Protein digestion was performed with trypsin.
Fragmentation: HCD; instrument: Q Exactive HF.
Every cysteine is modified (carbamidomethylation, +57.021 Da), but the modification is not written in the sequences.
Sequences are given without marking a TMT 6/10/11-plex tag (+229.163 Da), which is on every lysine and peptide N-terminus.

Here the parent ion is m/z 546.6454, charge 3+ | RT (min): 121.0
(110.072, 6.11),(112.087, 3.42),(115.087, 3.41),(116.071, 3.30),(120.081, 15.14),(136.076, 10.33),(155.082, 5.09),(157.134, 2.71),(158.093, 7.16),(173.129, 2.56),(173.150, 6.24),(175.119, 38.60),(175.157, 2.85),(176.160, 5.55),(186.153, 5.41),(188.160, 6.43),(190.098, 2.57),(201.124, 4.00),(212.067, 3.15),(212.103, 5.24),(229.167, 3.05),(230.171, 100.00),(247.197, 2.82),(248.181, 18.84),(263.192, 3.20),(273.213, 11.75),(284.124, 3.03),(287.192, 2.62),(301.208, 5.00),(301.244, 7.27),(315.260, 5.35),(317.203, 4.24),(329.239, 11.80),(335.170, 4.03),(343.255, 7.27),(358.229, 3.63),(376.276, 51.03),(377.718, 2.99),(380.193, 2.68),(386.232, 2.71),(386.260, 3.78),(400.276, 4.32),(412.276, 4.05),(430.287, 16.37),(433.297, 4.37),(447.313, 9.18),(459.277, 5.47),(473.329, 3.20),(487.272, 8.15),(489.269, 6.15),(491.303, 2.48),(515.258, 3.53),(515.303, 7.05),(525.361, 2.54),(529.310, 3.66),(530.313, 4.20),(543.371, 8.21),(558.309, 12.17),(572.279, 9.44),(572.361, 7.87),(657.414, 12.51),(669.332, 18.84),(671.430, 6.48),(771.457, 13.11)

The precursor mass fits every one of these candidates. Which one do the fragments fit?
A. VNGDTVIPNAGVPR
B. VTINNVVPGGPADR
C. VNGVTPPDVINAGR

Option B. Compare the matched b and y ions: 2 for A, 10 for B and 3 for C.

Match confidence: high
Peak assignments: Imm-R-NH3 112.087 | y1-NH3 158.093 | y1 175.119 | int. PGG 212.103 | intact tag 230.171 | int. PAD 284.124 | a1 301.244 | b1 329.239 | y7++ 335.170 | int. PGGPA 380.193 | b2-H2O 412.276 | b2 430.287 | y5 515.258 | b3-H2O 525.361 | b3 543.371 | y6 572.279 | b4 657.414 | y7 669.332 | b5 771.457